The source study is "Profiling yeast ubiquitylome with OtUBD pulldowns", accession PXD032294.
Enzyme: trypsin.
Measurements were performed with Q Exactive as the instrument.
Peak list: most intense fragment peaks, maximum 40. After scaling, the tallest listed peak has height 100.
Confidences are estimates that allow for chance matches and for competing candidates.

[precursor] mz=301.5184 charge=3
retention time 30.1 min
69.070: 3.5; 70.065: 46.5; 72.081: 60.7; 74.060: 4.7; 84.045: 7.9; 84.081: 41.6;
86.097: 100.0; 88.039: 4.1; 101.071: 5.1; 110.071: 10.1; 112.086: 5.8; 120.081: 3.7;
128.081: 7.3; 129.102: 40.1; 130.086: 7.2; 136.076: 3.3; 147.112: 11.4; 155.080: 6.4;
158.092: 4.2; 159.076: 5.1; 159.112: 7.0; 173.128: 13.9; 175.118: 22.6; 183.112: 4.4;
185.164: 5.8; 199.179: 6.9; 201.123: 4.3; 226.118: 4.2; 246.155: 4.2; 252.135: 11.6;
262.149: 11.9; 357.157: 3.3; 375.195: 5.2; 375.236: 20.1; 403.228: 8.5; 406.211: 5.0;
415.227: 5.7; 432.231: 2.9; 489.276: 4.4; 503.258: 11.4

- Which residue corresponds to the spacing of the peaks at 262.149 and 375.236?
  With a residue mass of 113.084, leucine or isoleucine (L/I) matches the gap of 113.087.

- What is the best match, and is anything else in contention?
  KQSAIISR
Assignment confidence: 98%
Other candidates: none

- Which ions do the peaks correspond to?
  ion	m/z
imm. L/I	86.097
imm. K-NH3	84.081
y1	175.118
y3	375.236
y2	262.149
imm. Q-NH3	84.045
imm. R-NH3	112.086
b4	415.227
imm. Q	101.071
y1-NH3	158.092
b2-H2O²⁺	120.081

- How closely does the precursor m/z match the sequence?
  With a calculated m/z of 301.5188, the error comes to -1.3 ppm.